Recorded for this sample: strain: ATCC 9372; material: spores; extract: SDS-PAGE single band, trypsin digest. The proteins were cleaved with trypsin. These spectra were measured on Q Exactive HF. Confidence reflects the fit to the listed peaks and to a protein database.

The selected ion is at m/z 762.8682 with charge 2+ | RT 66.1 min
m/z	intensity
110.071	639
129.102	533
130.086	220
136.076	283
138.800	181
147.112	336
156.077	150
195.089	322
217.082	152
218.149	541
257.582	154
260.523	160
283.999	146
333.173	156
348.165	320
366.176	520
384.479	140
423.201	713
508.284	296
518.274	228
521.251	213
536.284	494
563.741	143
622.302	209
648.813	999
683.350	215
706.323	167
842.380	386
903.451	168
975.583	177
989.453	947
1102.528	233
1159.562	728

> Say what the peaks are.
y12++ = 648.81, y9 = 989.45, y11 = 1159.56, b4 = 423.20, Imm-H = 110.07, y2 = 218.15, y1-H2O = 129.10, b3 = 366.18, b5 = 536.28, y8 = 842.38, y1 = 147.11, internal-HG = 195.09, b3-H2O = 348.17, a5 = 508.28, Imm-Y = 136.08, y10 = 1102.53, b5-H2O = 518.27, y1-NH3 = 130.09, b6 = 683.35, y5 = 521.25, y6 = 622.30, b8 = 903.45, y13++ = 706.32, y3 = 333.17, internal-TD = 217.08

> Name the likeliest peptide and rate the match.
#1 LDHGIFGYTSTDAK | 99%

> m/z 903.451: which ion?
m/z 903.451 corresponds to b8, i.e. the first 8 residues (LDHGIFGY), charge 1+.